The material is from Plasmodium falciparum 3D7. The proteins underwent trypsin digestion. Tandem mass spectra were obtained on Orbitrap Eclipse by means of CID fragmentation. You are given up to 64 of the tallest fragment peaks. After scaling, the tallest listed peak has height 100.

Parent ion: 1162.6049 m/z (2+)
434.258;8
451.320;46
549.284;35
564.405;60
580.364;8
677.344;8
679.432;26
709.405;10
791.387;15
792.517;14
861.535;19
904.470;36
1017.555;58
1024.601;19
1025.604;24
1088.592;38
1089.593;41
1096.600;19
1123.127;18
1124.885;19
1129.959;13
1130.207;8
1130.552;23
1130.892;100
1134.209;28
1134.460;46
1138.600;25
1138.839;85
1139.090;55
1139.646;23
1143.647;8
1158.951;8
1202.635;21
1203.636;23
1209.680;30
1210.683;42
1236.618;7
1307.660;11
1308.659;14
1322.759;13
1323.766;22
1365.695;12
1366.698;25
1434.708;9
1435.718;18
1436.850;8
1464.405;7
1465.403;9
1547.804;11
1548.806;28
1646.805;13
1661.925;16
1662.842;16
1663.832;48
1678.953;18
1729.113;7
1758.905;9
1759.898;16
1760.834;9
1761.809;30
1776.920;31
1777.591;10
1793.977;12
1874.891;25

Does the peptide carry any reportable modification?
Yes: a TMTpro tag on the N-terminus, phosphorylation on S10 and a TMTpro tag on K14.

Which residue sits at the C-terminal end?
The residue is lysine (K).

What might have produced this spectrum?
(tmtpro)-EDQNLLANYS(ph)IDIK(tmtpro) - 99%

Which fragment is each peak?
434.26 b1; 451.32 y1; 549.28 b2; 564.41 y2; 677.34 b3; 679.43 y3; 791.39 b4; 792.52 y4; 861.54 y5-H3PO4; 904.47 b5; 1017.56 b6; 1024.60 y6-H3PO4; 1025.60 y6-H3PO4 13C; 1088.59 b7; 1089.59 b7 13C; 1202.64 b8; 1203.64 b8 13C; 1209.68 y8-H3PO4; 1210.68 y8-H3PO4 13C; 1236.62 y7; 1307.66 y8; 1308.66 y8 13C; 1322.76 y9-H3PO4; 1365.70 b9; 1434.71 b10-H3PO4; 1547.80 b11-H3PO4; 1662.84 b12-H3PO4; 1758.91 y12-NH3; 1759.90 y12-NH3 13C

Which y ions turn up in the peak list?
y1, y2, y3, y4, y7 and y8.

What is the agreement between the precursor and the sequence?
m/z (calc) = 1162.6052; error = -0.2 ppm.

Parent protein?
Uncharacterized protein (PF3D7_1132400, Q8II41), residues 652 to 665.

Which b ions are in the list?
b1, b2, b3, b4, b5, b6, b7, b8 and b9.